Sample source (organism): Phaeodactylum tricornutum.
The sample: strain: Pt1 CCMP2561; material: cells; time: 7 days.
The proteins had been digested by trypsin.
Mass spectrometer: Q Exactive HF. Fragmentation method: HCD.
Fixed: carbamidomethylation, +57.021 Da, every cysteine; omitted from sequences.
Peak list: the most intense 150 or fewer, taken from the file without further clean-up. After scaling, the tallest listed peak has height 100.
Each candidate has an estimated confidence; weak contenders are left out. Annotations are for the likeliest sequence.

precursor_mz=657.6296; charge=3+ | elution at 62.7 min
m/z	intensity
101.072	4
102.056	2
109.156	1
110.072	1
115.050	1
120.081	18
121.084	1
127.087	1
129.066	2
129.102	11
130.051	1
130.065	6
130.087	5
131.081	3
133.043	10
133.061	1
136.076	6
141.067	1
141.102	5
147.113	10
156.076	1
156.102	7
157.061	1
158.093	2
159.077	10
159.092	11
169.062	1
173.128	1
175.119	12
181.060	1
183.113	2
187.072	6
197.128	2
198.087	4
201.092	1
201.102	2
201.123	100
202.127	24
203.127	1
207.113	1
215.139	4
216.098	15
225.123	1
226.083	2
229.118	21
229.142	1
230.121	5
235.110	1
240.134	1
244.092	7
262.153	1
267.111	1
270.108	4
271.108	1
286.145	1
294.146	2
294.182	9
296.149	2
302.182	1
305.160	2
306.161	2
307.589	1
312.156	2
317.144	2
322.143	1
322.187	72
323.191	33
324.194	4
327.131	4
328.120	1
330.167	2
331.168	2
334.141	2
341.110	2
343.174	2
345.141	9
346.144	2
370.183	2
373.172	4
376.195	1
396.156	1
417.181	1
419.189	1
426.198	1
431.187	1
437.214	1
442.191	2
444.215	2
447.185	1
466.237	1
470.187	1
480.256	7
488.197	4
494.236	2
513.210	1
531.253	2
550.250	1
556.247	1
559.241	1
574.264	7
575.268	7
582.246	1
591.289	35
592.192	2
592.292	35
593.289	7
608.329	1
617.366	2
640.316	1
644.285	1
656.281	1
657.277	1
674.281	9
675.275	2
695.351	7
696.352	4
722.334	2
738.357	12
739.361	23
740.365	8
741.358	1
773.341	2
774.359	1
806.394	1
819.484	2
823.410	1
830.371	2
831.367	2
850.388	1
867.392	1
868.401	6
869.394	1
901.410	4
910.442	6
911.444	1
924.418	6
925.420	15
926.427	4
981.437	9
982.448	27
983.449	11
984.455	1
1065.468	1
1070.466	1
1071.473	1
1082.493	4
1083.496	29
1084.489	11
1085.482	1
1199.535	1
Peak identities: Imm-Q (101.07), Imm-E (102.06), Imm-F (120.08), Imm-F iso1 (121.08), y1-H2O (129.10), y1-NH3 (130.09), Imm-C(cam) (133.04), y1 (147.11), Imm-W (159.09), b2-H2O (240.13), y2 (294.18), y4-NH3²⁺ (296.15), b3 (373.17), b4-H2O (470.19), y3 (480.26), b4 (488.20), y4-NH3 (591.29), y4 (608.33), b5 (674.28), y5 (695.35), y5 iso1 (696.35), b6 (773.34), y6-NH3 (806.39), y6 (823.41), b7 (830.37), b8 (901.41), y7 (910.44), y7 iso1 (911.44), y8 (1070.47), y8 iso1 (1071.47)
Top hit: KEDDWVGACSQSQWFK
Match confidence: very high, 99%
Mods: only the fixed ones
Molecular formula: C87H123N23O28S
Calculated monoisotopic mass: 1969.8629 Da
Mass error: +2.1 ppm
Matched intensity: 20%
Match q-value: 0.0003
From protein: Uncharacterized protein (PHATRDRAFT_32071, B7FQ47)
Location: 167-182
Precursor neutral mass: 1969.867 Da
Residues the ladder does not order: K1-D3